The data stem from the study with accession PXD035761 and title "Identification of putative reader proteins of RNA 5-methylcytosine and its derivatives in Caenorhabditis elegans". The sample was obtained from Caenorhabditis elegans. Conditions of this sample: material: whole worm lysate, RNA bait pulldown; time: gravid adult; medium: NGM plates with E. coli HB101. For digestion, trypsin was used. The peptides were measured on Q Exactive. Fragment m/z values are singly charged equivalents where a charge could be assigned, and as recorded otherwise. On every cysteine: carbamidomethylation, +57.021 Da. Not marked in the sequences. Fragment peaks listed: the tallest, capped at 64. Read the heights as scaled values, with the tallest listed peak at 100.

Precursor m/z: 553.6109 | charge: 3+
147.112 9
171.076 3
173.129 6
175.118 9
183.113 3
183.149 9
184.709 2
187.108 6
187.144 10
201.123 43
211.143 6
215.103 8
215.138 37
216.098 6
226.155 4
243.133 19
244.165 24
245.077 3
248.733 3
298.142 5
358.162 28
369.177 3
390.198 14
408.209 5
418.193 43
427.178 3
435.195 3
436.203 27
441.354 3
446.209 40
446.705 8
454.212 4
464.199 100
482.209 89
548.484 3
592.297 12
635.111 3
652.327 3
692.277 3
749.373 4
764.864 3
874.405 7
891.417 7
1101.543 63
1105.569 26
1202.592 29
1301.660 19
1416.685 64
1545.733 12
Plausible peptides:
#1 IEDVTPIPSDCTRR, 0.99
Modifications: only the fixed ones
Molecular formula: C68H115N21O25S
Error: +0.9 ppm
Matched intensity: 50%
Bond coverage: 8 of 13
Precursor neutral mass: 1657.811 Da
Residues the ladder does not order: P6-I7, P8-D10, C11-R13
Interpreted peaks: 173.129 VT-CO internal, 175.118 y1, 183.113 VT-H2O internal, 183.149 PI-CO internal, 187.108 DV-CO internal, 201.123 VT internal, 211.143 PI internal, 215.103 DV internal, 215.138 a2, 243.133 b2, 245.077 ED internal, 358.162 b3, 446.209 y7²⁺, 592.297 y4, 891.417 y7, 1101.543 y9, 1202.592 y10, 1301.660 y11, 1416.685 y12, 1545.733 y13